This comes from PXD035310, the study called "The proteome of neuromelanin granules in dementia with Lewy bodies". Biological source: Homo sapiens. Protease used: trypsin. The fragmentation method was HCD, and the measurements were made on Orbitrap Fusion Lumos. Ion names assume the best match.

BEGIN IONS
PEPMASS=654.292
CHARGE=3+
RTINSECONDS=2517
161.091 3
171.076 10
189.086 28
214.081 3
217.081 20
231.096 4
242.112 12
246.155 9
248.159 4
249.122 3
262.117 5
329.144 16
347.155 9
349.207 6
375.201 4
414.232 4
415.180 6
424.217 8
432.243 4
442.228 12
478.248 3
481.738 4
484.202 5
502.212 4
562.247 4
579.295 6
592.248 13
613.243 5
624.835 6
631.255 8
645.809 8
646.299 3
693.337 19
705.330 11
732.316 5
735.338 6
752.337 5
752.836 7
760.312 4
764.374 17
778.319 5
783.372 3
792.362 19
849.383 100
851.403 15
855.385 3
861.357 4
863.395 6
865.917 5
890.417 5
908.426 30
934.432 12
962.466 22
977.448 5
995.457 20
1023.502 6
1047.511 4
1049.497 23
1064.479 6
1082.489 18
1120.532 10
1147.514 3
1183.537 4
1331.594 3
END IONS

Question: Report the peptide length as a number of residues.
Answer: Number of residues: 19.

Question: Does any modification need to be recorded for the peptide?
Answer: Yes, the following: deamidation on N3.

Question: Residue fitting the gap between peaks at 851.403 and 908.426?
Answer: Observed 57.023, residue mass 57.021, matched to glycine (G).

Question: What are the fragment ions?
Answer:
189.086 → a2
217.081 → b2
248.159 → y2
349.207 → y3
415.180 → internal EN[Deamidated]GL
478.248 → y4
484.202 → b5-H2O
502.212 → b5
579.295 → y5
613.243 → b6-H2O
631.255 → b6
693.337 → y6
760.312 → b7-H2O
764.374 → y7
778.319 → b7
851.403 → y8
861.357 → b8-H2O
890.417 → y9-H2O
908.426 → y9
977.448 → y10-H2O
995.457 → y10
1064.479 → y11-H2O
1082.489 → y11
1183.537 → y12

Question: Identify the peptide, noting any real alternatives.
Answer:
1. SEN[Deamidated]GLEFTSSGSANTETTK: 0.95

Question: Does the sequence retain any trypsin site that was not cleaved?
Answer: Zero missed sites.